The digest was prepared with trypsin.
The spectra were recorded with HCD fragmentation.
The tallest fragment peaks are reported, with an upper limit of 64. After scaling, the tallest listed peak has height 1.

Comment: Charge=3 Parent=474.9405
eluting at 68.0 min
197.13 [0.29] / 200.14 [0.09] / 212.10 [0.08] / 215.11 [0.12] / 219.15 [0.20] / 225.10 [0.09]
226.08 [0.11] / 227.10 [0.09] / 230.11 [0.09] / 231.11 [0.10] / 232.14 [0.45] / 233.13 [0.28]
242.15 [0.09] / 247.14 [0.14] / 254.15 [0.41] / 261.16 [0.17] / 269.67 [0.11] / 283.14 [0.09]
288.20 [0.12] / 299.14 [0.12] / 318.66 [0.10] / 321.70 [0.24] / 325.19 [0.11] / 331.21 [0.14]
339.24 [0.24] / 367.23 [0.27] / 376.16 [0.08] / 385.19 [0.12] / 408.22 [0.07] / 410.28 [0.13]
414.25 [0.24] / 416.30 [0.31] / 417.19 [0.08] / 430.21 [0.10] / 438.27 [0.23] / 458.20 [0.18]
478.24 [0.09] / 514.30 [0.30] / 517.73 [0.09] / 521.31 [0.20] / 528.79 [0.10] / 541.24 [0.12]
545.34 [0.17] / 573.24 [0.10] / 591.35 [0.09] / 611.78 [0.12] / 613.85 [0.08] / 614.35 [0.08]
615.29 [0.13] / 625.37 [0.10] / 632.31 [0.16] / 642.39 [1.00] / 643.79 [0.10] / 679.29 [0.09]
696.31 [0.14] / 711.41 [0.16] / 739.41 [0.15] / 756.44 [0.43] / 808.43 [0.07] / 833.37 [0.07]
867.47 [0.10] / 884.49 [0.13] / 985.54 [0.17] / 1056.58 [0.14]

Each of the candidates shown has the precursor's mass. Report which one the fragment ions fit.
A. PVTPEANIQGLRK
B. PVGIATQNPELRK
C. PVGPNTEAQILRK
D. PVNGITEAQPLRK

B
Matching the b and y ions to the spectrum gives 3 for A, 14 for B, 4 for C and 3 for D.

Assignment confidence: 99%
Labelled peaks: 197.13 b2, 200.14 y3-NH3++, 212.10 int(NP), 227.10 int(PE), 230.11 int(TQ), 242.15 int(GIA), 254.15 b3, 321.70 y5++, 339.24 a4, 367.23 b4, 410.28 a5, 416.30 y3, 438.27 b5, 521.31 b6-H2O, 528.79 y9++, 545.34 y4, 613.85 y11++, 614.35 y11++ iso1, 625.37 y5-NH3, 642.39 y5, 739.41 y6-NH3, 756.44 y6, 867.47 y7-NH3, 884.49 y7, 985.54 y8, 1056.58 y9